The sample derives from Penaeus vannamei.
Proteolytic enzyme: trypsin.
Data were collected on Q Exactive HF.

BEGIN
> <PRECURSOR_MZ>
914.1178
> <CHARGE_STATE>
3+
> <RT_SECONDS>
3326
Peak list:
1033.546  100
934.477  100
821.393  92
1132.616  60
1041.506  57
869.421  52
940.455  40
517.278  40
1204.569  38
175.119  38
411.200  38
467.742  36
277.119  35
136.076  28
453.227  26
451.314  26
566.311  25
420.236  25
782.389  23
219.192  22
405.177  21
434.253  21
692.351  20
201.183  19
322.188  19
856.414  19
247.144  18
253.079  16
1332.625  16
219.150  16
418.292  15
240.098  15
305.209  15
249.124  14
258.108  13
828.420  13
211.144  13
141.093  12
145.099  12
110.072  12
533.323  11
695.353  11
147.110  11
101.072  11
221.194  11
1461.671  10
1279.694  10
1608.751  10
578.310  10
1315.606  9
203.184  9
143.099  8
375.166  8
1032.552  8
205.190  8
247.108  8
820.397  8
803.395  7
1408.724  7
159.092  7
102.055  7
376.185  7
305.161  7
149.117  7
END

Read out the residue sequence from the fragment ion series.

Taking the precursor at m/z 914.1178 with its charge of 3+, we get a neutral mass of 2739.332 Da.

From a start of water plus a proton (19.018), the y ions read from the C-terminal end:
y1 175.119: +156.101 = R
y2 322.188: +147.069 = F
y3 453.227: +131.039 = M
y4 566.311: +113.084 = L/I
y5 695.353: +129.042 = E
y6 782.389: +87.036 = S
y7 869.421: +87.032 = S
y8 940.455: +71.034 = A
y9 1041.506: +101.051 = T
y10 1204.569: +163.063 = Y
y11 1332.625: +128.056 = Q
y12 1461.671: +129.046 = E
y13 1608.751: +147.080 = F
From the final y ion to the full peptide (MH+): 1131.59 = residues not identified by this step

b ions read from the N-terminal end; the starting point is a proton (1.007):
b1 434.253: +433.246 = E with the terminal +304.21
b3 578.310: +144.057 = possibly G + S
b4 692.351: +114.041 = N
b5 821.393: +129.042 = E
b6 934.477: +113.084 = L/I
b7 1033.546: +99.069 = V
b8 1132.616: +99.070 = V
b9 1279.694: +147.078 = F
b10 1408.724: +129.030 = E

From these steps alone: (+304.21)-E[gap 144.057]NELVVFEQYTASSELMFR. Each L may be isoleucine.

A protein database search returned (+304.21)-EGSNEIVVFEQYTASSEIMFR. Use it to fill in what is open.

144.057 Da is GS, whose residues add up to 144.053.
Whole peptide: calculated 2739.337 Da, measured 2739.332.

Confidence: secure, 99%
Fragment ions:
- 175.119: y(1)
- 322.188: y(2)
- 453.227: y(3)
- 566.311: y(4)
- 695.353: y(5)
- 782.389: y(6)
- 869.421: y(7)
- 940.455: y(8)
- 1041.506: y(9)
- 1204.569: y(10)
- 1332.625: y(11)
- 1461.671: y(12)
- 1608.751: y(13)
- 434.253: b(1)
- 578.310: b(3)
- 692.351: b(4)
- 821.393: b(5)
- 934.477: b(6)
- 1033.546: b(7)
- 1132.616: b(8)
- 1279.694: b(9)
- 1408.724: b(10)
- 305.161: y(2)-NH3
- 1315.606: y(11)-NH3
- 219.150: int(VF-CO)
- 240.098: int(EQ-H2O)
- 247.144: int(VF)
- 249.124: int(FE-CO)
- 258.108: int(EQ)
- 277.119: int(FE)
- 376.185: int(VFE)
- 405.177: int(FEQ)
- 101.072: imm(Q)
- 102.055: imm(E)
- 136.076: imm(Y)